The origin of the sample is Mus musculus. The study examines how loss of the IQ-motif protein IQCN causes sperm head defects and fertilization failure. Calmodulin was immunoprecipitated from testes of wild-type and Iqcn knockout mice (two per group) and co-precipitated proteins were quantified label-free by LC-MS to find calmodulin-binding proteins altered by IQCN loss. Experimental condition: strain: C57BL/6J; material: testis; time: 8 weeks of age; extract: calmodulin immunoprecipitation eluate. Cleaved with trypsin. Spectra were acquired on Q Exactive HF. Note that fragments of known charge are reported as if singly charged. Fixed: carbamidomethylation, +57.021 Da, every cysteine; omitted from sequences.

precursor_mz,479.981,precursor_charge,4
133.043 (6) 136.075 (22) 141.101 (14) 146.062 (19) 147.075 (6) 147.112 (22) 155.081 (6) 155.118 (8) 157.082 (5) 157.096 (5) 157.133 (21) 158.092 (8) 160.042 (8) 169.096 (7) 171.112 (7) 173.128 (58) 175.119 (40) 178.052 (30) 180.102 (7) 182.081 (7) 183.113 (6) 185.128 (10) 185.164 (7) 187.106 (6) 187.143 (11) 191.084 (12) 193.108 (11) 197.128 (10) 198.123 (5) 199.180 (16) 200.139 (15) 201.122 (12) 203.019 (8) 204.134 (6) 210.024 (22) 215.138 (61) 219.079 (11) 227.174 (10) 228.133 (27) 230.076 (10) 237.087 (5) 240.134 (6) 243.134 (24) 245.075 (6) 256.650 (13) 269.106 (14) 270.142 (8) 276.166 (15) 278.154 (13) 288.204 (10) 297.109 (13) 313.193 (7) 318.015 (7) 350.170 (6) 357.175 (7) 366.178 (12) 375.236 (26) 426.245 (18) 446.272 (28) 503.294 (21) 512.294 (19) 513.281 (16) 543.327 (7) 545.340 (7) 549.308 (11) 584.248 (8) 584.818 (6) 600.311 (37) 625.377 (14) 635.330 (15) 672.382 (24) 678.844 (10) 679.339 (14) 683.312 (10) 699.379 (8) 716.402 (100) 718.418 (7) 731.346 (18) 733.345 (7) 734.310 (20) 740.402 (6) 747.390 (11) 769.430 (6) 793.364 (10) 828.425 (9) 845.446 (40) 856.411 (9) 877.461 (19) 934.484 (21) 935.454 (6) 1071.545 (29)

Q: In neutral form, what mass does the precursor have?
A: The m/z less the proton mass (1.00728), all multiplied by 4, is 1915.895 Da.

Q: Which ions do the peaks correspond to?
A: y(1) +R = 175.12, y(2) +T = 276.17, y(3) +V = 375.24, y(4) +H = 512.29, y(4)^2 = 256.65, y(5) +I = 625.38, y(5)^2 = 313.19, y(6) +D = 740.40, y(7) +H = 877.46, y(8) +G = 934.48, y(9) +H = 1071.55, y(11)^2 +PT = 635.33, y(12)^2 +S = 678.84, b(2) +MS = 219.08, y(1)-17 = 158.09, a(2) = 191.08, internal-HDI = 366.18

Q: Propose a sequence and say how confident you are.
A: MSINDSPTHGHDIHVTR (confidence 99%)

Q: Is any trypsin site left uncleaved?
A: None.

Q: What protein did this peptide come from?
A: Spermatogenesis-associated protein 19, mitochondrial (Spata19, Q9DAQ9), residues 58 to 74.

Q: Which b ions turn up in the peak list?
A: b2.

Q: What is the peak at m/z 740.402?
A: m/z 740.402 is assigned as y(6), that is, the last 6 residues (DIHVTR), charge 1+.